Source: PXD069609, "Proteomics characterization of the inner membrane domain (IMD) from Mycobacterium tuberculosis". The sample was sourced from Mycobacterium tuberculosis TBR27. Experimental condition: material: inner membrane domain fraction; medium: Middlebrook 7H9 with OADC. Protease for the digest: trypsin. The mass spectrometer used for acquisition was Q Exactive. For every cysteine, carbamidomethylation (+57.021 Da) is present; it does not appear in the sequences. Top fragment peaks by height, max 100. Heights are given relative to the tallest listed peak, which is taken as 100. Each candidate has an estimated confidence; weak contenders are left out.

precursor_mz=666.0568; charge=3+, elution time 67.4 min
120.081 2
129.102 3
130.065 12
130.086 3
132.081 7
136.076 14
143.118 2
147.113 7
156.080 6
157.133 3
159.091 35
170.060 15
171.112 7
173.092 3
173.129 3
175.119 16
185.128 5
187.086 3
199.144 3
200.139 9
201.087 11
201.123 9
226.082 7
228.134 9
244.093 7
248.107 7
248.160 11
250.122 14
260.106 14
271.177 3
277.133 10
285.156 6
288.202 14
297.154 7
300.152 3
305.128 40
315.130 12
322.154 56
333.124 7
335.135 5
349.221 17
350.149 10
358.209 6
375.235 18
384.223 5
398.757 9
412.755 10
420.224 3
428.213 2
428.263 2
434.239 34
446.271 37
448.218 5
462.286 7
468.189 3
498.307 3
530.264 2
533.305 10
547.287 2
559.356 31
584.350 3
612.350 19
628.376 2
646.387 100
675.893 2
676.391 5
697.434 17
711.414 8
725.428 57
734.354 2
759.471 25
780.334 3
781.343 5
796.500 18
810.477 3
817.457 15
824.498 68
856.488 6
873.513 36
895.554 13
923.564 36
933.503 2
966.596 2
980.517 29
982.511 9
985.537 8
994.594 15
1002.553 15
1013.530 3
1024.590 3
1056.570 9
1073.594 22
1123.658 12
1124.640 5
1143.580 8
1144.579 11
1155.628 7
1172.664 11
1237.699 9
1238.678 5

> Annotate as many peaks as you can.
175.119: y1 +R
288.202: y2 +L
375.235: y3 +S
446.271: y4 +A
559.356: y5 +I
646.387: y6 +S
759.471: y7 +L
873.513: y8 +N
1002.553: y9 +E
1073.594: y10 +A
1172.664: y11 +V
498.307: b4
612.350: b5 +N
725.428: b6 +I
824.498: b7 +V
412.755: b7^2
923.564: b8 +V
462.286: b8^2
994.594: b9 +A
1123.658: b10 +E
1237.699: b11 +N
675.893: b12^2 +L
271.177: y2-NH3
358.209: y3-NH3
428.263: y4-H2O
628.376: y6-H2O
856.488: y8-NH3
985.537: y9-NH3
1056.570: y10-NH3
1155.628: y11-NH3
584.350: a5
697.434: a6
796.500: a7
966.596: a9
143.118: VA-CO internal
157.133: IA-CO internal
171.112: VA internal
173.092: AE-CO internal
173.129: LS-CO internal
185.128: IA internal
199.144: VV internal
200.139: NI-CO internal
201.087: AE internal
201.123: LS internal
226.082: EN-H2O internal
228.134: NI internal
244.093: EN internal
300.152: VAE internal
315.130: AEN internal
428.213: AENL internal

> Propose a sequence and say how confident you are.
LLRDNIVVAENLSIASLR
How sure: 0.99
Alternative assignments: nothing close
Likely co-fragmented peptide: WYYGNLVWTK [z=2] - y1 147.113, y2 248.160, b2 350.149, y3 434.239, y4 533.305, y7 817.457, y8 980.517, y9 1143.580